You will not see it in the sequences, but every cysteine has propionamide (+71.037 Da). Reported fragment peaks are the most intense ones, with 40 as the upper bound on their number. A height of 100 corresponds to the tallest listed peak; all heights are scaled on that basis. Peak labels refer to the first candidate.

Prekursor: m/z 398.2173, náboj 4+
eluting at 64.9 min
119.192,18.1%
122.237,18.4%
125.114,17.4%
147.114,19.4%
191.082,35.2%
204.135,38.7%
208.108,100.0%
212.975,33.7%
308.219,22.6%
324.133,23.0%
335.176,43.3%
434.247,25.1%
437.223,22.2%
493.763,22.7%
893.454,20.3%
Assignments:
m/z 147.114: y1
m/z 204.135: y2
m/z 335.176: y3
m/z 434.247: y4
m/z 437.223: b7 2+
m/z 493.763: b8 2+
Call: NLHHELELAVVMGK
Certainty: probable, 90%
Mods: none
Elemental formula: C70H116N20O20S
Calculated mass: 1588.8395 Da
Mass error: +0.3 ppm
Matched intensity: 37%
Bond coverage: 6 of 13
Protein: Oxaloacetate tautomerase FAHD1, mitochondrial (FAHD1, Q2HJ98)
Organism: Bos taurus
Neutral mass: 1588.840 Da
Residues whose order the peaks leave open: N1-E7, A9-V10

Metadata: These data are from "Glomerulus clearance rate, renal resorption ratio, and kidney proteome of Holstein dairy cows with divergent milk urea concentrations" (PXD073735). Derived from Bos taurus. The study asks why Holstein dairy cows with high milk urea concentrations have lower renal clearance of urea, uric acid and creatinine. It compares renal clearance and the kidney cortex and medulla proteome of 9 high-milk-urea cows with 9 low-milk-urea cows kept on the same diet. The proteins were cleaved with trypsin. The data come from Q Exactive HF.